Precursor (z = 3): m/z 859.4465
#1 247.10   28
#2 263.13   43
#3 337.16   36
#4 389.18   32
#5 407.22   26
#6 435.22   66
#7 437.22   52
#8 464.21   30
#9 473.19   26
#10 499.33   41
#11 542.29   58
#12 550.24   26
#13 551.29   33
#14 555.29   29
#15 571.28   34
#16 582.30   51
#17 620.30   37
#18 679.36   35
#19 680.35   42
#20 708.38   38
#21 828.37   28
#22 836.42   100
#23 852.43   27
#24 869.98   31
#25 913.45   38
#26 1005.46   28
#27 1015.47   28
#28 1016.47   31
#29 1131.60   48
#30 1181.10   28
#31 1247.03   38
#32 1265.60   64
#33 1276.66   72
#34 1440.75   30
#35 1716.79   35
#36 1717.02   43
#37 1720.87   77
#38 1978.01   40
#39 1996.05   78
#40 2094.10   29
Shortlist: {"FATYVVASGLQYGAEGGILHTFFK": "about even"}
Observed mass: 2575.318 Da
Peak labels:
#1 247.10   28 "none"
#2 263.13   43 "none"
#3 337.16   36 "none"
#4 389.18   32 "none"
#5 407.22   26 "none"
#6 435.22   66 "internal ATYV"
#7 437.22   52 "none"
#8 464.21   30 "none"
#9 473.19   26 "none"
#10 499.33   41 "none"
#11 542.29   58 "y4"
#12 550.24   26 "none"
#13 551.29   33 "none"
#14 555.29   29 "none"
#15 571.28   34 "none"
#16 582.30   51 "b5"
#17 620.30   37 "none"
#18 679.36   35 "y5"
#19 680.35   42 "none"
#20 708.38   38 "none"
#21 828.37   28 "none"
#22 836.42   100 "none"
#23 852.43   27 "none"
#24 869.98   31 "none"
#25 913.45   38 "none"
#26 1005.46   28 "none"
#27 1015.47   28 "none"
#28 1016.47   31 "none"
#29 1131.60   48 "y10-NH3"
#30 1181.10   28 "none"
#31 1247.03   38 "none"
#32 1265.60   64 "none"
#33 1276.66   72 "y12"
#34 1440.75   30 "none"
#35 1716.79   35 "none"
#36 1717.02   43 "none"
#37 1720.87   77 "y16-NH3"
#38 1978.01   40 "y19-NH3"
#39 1996.05   78 "none"
#40 2094.10   29 "y20"

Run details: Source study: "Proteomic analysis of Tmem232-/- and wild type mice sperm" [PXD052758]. This one is from Mus musculus. Recorded for this sample: material: sperm from caudal epididymis; time: 8 weeks old; multiplexed genotypes: Tmem232 knockout and wild type. For digestion, trypsin was used. The mass spectrometer was timsTOF Pro. Peaks come from MaxQuant's processed lists, in which most multiply charged fragments are given as 1+.